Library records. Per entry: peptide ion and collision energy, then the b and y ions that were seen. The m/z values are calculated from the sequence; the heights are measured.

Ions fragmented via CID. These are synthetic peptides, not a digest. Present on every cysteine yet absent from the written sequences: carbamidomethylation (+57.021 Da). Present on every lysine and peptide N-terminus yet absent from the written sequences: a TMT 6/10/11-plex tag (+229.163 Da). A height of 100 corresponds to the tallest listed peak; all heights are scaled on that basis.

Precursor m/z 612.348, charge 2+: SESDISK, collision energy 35
317.202 6 b1
376.276 20 y1
446.245 18 b2
463.308 20 y2
533.277 11 b3
576.392 100 y3
648.304 99 b4
691.419 9 y4
761.388 10 b5
778.451 27 y5
848.420 8 b6
907.493 12 y6

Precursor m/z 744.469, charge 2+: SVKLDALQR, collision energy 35
303.178 1 y2
317.202 2 b1
416.271 3 b2
487.299 90 y4
501.323 25 b5 2+
536.842 8 b6 2+
586.372 7 y8 2+
593.384 7 b7 2+
602.326 6 y5
657.413 18 b8 2+
715.410 14 y6
773.529 7 b3
886.613 4 b4
1001.640 100 b5
1072.677 7 b6
1171.736 3 y8
1185.761 5 b7
1313.819 11 b8

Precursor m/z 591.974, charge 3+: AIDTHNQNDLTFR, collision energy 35
322.187 2 y2
384.216 6 b5 2+
414.291 1 b2
423.235 3 y3
441.238 11 b6 2+
504.249 3 y8 2+
505.267 19 b7 2+
529.318 79 b3
536.319 11 y4
562.288 4 b8 2+
572.778 4 y9 2+
619.802 8 b9 2+
623.302 100 y10 2+
630.366 7 b4
651.346 4 y5
676.344 2 b10 2+
765.389 8 y6
767.425 4 b5
800.402 1 b12 2+
893.448 7 y7
1007.490 15 y8
1009.526 1 b7

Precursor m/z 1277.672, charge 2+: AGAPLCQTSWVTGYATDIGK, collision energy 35
358.229 3 b2
376.276 4 y1
429.266 22 b3
433.297 29 y2
526.319 4 b4
546.381 77 y3
639.403 17 b5
661.408 19 y4
762.456 21 y5
799.433 14 b6
833.493 40 y6
927.492 20 b7
996.556 15 y7
1028.540 27 b8
1053.578 58 y8
1063.543 8 y17 2+
1099.062 6 y18 2+
1115.572 30 b9
1127.572 2 y19 2+
1154.625 100 y9
1253.694 50 y10
1301.651 27 b10
1400.719 53 b11
1439.773 26 y11
1501.767 27 b12
1526.805 32 y12
1558.789 9 b13
1627.853 23 y13
1721.852 21 b14
1755.911 6 y14
1792.889 12 b15
1893.937 6 b16
1915.942 12 y15

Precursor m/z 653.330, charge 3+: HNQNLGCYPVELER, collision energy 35
241.140 1 b2 2+
304.162 3 y2
305.169 6 b3 2+
362.190 35 b4 2+
367.229 6 b1
371.708 20 y6 2+
417.246 5 y3
418.732 45 b5 2+
447.243 23 b6 2+
453.240 13 y7 2+
481.272 19 b2
527.258 53 b7 2+
533.255 4 y8 2+
546.288 10 y4
561.766 1 y9 2+
609.331 46 b3
618.308 6 y10 2+
645.357 5 y5
675.330 2 y11 2+
706.851 4 b10 2+
723.374 8 b4
742.409 100 y6
771.372 7 b11 2+
827.914 3 b12 2+
836.458 7 b5
892.435 5 b13 2+
893.479 12 b6
905.473 26 y7
1053.510 5 b7
1065.503 11 y8
1122.525 28 y9
1216.573 6 b8
1235.609 2 y10

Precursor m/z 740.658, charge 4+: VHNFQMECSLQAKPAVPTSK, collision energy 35
331.208 14 y4 2+
428.237 5 b5 2+
429.280 5 y8 3+
464.787 5 y7 2+
558.279 9 b7 2+
564.355 5 y3
638.294 9 b8 2+
643.416 27 y8 2+
661.408 45 y4
678.022 64 b13 3+
678.934 100 y9 2+
681.810 9 b9 2+
710.373 5 b14 3+
727.409 5 b4
767.075 14 b16 3+
799.506 5 y11 2+
802.382 32 b11 2+
837.900 27 b12 2+
843.022 9 y12 2+
928.567 36 y7
987.558 5 y14 2+
1016.529 27 b13 2+
1150.108 27 b16 2+

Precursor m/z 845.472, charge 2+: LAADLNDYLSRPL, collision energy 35
343.254 14 b1
385.256 2 y3
414.291 14 b2
472.288 6 y4
485.328 11 b3
489.256 1 y8 2+
585.372 4 y5
600.355 72 b4
713.440 12 b5
731.399 54 b11 2+
748.435 100 y6
779.925 6 b12 2+
827.482 8 b6
863.462 5 y7
942.509 92 b7
977.505 14 y8
1090.589 75 y9
1105.573 15 b8
1205.616 14 y10
1218.657 11 b9
1276.653 16 y11
1305.689 4 b10
1347.690 32 y12
1461.790 1 b11

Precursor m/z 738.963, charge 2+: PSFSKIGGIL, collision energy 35
414.255 6 b2
458.805 4 y7 2+
472.313 2 y5
503.310 27 b5 2+
559.852 33 b6 2+
561.323 9 b3
575.855 2 y9 2+
588.363 21 b7 2+
616.874 72 b8 2+
648.355 5 b4
673.416 100 b9 2+
829.571 6 y6
916.603 16 y7
1005.613 2 b5
1063.671 8 y8
1118.697 1 b6
1150.703 6 y9
1232.740 2 b8

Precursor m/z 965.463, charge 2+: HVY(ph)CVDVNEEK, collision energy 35
367.229 26 b1
376.276 25 y1
466.298 27 b2
505.318 25 y2
542.230 1 b6 2+
591.764 1 b7 2+
634.361 14 y3
709.327 12 b3
713.307 2 b9 2+
732.818 2 y9 2+
748.404 34 y4
847.472 100 y5
869.358 12 b4
968.426 3 b5
1061.568 10 y7
1083.453 86 b6
1182.522 16 b7
1221.598 15 y8
1296.565 7 b8
1425.607 11 b9
1464.628 21 y9
1554.650 12 b10
1563.696 18 y10